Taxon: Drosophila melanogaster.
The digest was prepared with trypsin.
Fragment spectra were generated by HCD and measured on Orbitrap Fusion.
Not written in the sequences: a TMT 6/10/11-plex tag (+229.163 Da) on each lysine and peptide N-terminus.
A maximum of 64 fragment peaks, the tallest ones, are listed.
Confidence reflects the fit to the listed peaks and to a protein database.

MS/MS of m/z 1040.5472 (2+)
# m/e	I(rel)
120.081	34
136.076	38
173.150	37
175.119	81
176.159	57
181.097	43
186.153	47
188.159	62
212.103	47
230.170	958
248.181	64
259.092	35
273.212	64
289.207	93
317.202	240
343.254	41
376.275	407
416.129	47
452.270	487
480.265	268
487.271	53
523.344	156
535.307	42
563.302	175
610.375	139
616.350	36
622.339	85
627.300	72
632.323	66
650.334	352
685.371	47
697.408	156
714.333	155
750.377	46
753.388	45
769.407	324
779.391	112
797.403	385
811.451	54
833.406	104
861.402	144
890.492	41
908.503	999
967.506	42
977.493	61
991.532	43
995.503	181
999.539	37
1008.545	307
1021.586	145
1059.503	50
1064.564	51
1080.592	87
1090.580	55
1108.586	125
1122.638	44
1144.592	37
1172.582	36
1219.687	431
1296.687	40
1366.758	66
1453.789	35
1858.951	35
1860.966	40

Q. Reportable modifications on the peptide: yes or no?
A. The answer is yes: oxidation on M3.

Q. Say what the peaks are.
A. 120.081 = F immonium, 136.076 = Y immonium, 212.103 = int(PN), 230.170 = cleaved tag, 289.207 = a1, 317.202 = b1, 376.275 = y1, 452.270 = a2, 480.265 = b2, 523.344 = y2, 563.302 = b3-CH4SO, 610.375 = y3, 627.300 = b3, 650.334 = b4-CH4SO, 697.408 = y4, 714.333 = b4, 797.403 = b5-CH4SO, 811.451 = y5, 833.406 = a5, 861.402 = b5, 890.492 = y6-H2O, 908.503 = y6, 995.503 = b7-CH4SO, 1008.545 = p-CH4SO^2+, 1021.586 = y7, 1059.503 = b7, 1108.586 = b8-CH4SO, 1122.638 = y8, 1144.592 = a8, 1172.582 = b8, 1219.687 = y9, 1366.758 = y10, 1453.789 = y11

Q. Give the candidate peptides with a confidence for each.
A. SYM(ox)SFPTLPNSSFK
ID confidence: confident, 99%

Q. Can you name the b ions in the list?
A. b1, b2, b3, b4, b5, b7 and b8.

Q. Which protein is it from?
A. Terribly reduced optic lobes, isoform BD (trol, A0ACD4DAU3), residues 3794 to 3807; it is shared, with other genes numbering 1.

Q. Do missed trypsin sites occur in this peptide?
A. None present.